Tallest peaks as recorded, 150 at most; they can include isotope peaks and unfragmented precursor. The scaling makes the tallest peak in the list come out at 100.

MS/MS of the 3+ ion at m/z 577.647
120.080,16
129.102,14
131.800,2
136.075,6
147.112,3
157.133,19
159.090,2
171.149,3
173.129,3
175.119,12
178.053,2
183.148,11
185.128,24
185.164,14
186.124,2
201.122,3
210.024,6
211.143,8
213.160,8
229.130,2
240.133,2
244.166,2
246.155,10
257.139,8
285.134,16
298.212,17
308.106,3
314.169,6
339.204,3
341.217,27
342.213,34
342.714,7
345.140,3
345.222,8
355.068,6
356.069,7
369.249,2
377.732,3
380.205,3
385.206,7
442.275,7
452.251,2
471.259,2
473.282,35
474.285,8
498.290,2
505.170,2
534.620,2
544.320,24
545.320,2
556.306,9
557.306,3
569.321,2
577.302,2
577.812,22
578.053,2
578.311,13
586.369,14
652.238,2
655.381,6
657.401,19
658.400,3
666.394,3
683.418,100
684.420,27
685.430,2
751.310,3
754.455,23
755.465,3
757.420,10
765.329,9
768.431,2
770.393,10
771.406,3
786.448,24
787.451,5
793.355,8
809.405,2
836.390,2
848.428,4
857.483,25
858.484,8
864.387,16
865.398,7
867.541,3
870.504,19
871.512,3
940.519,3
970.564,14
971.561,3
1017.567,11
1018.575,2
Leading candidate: LVFC(cam)SGEALAPLQVAR (prob. 99%)
Theoretical neutral mass: 1729.9185 Da | Matched intensity: 54% | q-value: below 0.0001 | Protein's organism: Pseudomonas aeruginosa
Fragment annotation:
mz,ion
175.119,y1
246.155,y2
345.222,y3
473.282,y4
586.369,y5
683.418,y6
342.213,y6^2+
754.455,y7
377.732,y7^2+
867.541,y8
213.160,b2
793.355,b7
864.387,b8
229.130,y2-17
666.394,y6-17
185.164,a2
836.390,a8
157.133,internal AL-28
183.148,internal PL-28
185.128,internal AL
211.143,internal PL
308.106,internal FC(cam)
314.169,internal EAL
339.204,internal PLQ
341.217,internal LQV
345.140,internal SGEA
385.206,internal EALA
120.080,Imm-F
342.714,y6^2+ isotope
474.285,y4 isotope
684.420,y6 isotope
865.398,b8 isotope

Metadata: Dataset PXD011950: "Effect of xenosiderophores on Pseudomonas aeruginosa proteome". The analysed material came from Pseudomonas aeruginosa PAO1. The sample: strain: PAO1; material: cell lysate; medium: iron-starvation medium. Peptides were produced with trypsin as the protease. What were the spectra measured on? Q Exactive.